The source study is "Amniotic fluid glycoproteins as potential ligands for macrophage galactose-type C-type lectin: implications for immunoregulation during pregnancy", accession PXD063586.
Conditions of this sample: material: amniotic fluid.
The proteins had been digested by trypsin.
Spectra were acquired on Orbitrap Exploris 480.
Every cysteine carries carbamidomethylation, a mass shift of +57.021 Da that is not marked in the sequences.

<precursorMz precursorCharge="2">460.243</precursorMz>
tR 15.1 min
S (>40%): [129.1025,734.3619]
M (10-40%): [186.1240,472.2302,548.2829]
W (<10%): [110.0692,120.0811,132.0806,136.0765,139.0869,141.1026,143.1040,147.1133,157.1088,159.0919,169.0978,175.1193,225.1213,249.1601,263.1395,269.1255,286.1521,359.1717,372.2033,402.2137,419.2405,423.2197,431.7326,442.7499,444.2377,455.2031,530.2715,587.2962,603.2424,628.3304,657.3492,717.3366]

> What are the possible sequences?
GKWERPF
ID confidence: almost certain

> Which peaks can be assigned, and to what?
F immonium	120.0811
W immonium	159.0919
b2-NH3	169.0978
b2	186.1240
y2	263.1395
int(ER)	286.1521
y5-NH3²⁺	359.1717
b3	372.2033
y3-NH3	402.2137
y3	419.2405
y6-NH3²⁺	423.2197
y6²⁺	431.7326
int(WER)	472.2302
y4-H2O	530.2715
y4	548.2829
b5	657.3492
y5-NH3	717.3366
y5	734.3619